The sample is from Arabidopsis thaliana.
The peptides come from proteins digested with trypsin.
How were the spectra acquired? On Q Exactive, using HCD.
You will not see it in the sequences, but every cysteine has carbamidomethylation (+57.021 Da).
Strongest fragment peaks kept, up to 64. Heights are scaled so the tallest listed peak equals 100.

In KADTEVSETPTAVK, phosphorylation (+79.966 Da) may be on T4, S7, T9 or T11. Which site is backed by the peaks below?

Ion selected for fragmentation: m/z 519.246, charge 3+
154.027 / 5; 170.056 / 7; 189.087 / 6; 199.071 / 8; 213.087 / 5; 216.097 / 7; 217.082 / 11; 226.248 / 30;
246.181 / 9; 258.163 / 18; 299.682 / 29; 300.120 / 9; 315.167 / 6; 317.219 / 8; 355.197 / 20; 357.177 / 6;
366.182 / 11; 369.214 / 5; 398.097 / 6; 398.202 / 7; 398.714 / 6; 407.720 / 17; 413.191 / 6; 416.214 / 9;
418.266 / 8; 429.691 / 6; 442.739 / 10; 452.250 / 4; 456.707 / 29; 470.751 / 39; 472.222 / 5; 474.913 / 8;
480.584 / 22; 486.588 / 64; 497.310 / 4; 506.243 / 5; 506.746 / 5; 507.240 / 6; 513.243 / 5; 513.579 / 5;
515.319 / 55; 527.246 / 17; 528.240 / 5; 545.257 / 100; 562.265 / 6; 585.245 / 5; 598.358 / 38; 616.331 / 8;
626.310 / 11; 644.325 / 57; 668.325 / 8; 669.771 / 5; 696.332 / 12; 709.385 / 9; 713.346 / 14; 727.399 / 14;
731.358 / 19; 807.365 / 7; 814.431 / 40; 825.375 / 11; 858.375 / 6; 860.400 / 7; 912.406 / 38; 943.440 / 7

KADTEVSET(+79.97)PTAVK, modified at T9. Evidence: b7^2 at 366.182, y6 at 696.332 and b7 at 731.358. Fits T9. Does not fit S7. The observation of y5^2 at 258.163, y4 at 418.266 and y5 at 515.319 is consistent with T9 and inconsistent with T11. Checked against b5 at 545.257, b6 at 644.325 and y8 at 912.406: T9 fits, no fit for T4.

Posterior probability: 0.99
Marked peaks: 189.087 int DT-CO; 199.071 int DT-H2O; 217.082 int DT; 246.181 y2; 258.163 y5^2; 299.682 y6-H3PO4^2; 315.167 b3; 317.219 y3; 357.177 b7-H2O^2; 366.182 b7^2; 369.214 int PTAV; 398.097 int SET(+79.97); 398.202 b4-H2O; 407.720 y8-H3PO4^2; 413.191 y7^2; 416.214 b4; 418.266 y4; 456.707 y8^2; 472.222 b9-H3PO4^2; 486.588 precursor-H3PO4^3; 497.310 y5-H2O; 506.243 y9^2; 506.746 y9^2 M+1; 513.243 precursor-H2O^3; 513.579 precursor-H2O^3 M+1; 515.319 y5; 527.246 b5-H2O; 545.257 b5; 598.358 y6-H3PO4; 616.331 a6; 626.310 b6-H2O; 644.325 b6; 696.332 y6; 713.346 b7-H2O; 727.399 y7-H3PO4; 731.358 b7; 807.365 y7-H2O; 814.431 y8-H3PO4; 825.375 y7; 860.400 b8; 912.406 y8; 943.440 b9-H3PO4